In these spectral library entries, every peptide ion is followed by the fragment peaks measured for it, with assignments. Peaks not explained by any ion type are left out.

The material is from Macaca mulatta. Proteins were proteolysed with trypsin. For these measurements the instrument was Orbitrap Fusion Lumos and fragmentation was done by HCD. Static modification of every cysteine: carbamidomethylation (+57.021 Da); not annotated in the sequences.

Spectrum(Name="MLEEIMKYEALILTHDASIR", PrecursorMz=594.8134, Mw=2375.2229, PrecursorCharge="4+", peaks=[(215.140, 8, "int LT"), (217.137, 100, "a2"), (243.134, 9, "int LE"), (245.132, 23, "b2"), (259.093, 13, "int EE"), (349.684, 19, "y6^2"), (372.179, 14, "int LEE"), (374.175, 8, "b3"), (400.208, 17, "y7^2"), (446.273, 12, "y4"), (456.752, 18, "y8^2"), (513.295, 10, "y9^2"), (561.303, 22, "y5"), (605.352, 11, "y11^2"), (616.305, 7, "b5"), (668.362, 17, "y17^3"), (669.873, 8, "y12^2"), (670.376, 9, "y12^2 iso1"), (698.362, 27, "y6"), (711.378, 53, "y18^3"), (749.073, 26, "y19^3"), (751.407, 19, "y13^2"), (799.410, 46, "y7"), (815.454, 16, "y14^2"), (880.976, 13, "y15^2"), (912.495, 45, "y8"), (1025.578, 15, "y9")])
Conf.: 0.99

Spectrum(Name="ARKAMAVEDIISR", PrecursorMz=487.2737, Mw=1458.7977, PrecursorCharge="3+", peaks=[(175.119, 15, "y1"), (201.123, 12, "int IS"), (229.119, 8, "int VE"), (262.151, 24, "y2"), (315.182, 9, "b6^2"), (364.715, 10, "b7^2"), (375.235, 49, "y3"), (429.238, 8, "b8^2"), (558.319, 16, "b5"), (601.360, 9, "a6"), (603.348, 82, "y5"), (629.355, 36, "b6"), (700.426, 11, "a7"), (714.381, 17, "y6-18"), (728.423, 15, "b7"), (732.389, 100, "y6"), (831.455, 18, "y7"), (902.490, 8, "y8"), (972.496, 10, "b9")])
Conf.: 0.99

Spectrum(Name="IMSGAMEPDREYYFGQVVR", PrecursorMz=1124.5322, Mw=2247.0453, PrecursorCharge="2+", peaks=[(175.119, 57, "y1"), (217.138, 16, "a2"), (257.160, 9, "y2-17"), (460.226, 14, "b5"), (558.340, 11, "y5"), (658.845, 100, "y10^2"), (764.885, 81, "y12^2"), (868.467, 11, "y7"), (1031.541, 21, "y8"), (1115.541, 25, "p-18^2"), (1116.026, 63, "p-17^2"), (1160.576, 17, "y9"), (1511.740, 60, "y12-17"), (1543.642, 13, "b13"), (1640.788, 18, "y13-17"), (1771.804, 9, "y14-17")])
Conf.: 0.99